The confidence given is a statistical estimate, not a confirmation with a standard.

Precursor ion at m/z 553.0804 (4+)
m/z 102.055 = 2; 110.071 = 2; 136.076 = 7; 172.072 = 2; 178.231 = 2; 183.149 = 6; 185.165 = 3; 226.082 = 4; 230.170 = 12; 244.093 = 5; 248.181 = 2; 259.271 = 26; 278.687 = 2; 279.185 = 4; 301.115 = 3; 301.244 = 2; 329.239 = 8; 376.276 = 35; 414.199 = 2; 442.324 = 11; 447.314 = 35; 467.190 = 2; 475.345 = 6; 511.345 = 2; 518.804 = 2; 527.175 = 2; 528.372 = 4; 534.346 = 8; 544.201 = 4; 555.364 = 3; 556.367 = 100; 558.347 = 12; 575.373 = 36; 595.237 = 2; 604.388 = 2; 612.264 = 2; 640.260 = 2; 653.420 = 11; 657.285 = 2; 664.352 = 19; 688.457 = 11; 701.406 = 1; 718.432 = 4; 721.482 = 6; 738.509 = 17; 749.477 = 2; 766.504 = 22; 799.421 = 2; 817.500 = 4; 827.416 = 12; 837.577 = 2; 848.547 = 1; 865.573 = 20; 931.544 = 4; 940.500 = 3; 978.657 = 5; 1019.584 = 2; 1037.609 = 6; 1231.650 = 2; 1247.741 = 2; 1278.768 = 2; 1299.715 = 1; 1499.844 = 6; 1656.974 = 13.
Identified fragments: y(1) +K(tmt) (376.276), y(2) +A (447.314), y(3) +Q (575.373), y(4) +I (688.457), y(5) +E (817.500), y(6) +N (931.544), y(9) +GNE (1231.650), b(1) +(tmt)-V (329.239), b(2) +L (442.324), b(3) +N (556.367), b(4) +P (653.420), b(5) +I (766.504), b(6) +V (865.573), b(7) +I (978.657), b(10) +GNE (1278.768), y(3)-NH3 (558.347), y(10)-NH3^2 (664.352), b(5)-NH3 (749.477), b(6)-NH3 (848.547), a(1) (301.244), a(3) (528.372), a(5) (738.509), a(6) (837.577), GN internal (172.072), NE-H2O internal (226.082), NE internal (244.093), GNE internal (301.115), IGNE internal (414.199), immonium E (102.055), cleaved tag (230.170)
Sequences that fit: {"(tmt)-VLNPIVIGNENEIQAK(tmt)": "99%"}
Precursor error: +1.9 ppm
Intensity explained: 72%
Bond coverage: 13 of 15
Protein's organism: Bacillus subtilis
Precursor neutral mass: 2208.292 Da

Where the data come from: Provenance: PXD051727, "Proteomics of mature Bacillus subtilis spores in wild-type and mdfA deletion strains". Species: Bacillus subtilis PY79. Digestion of the proteins employed trypsin. The instrument in this experiment was Orbitrap Fusion.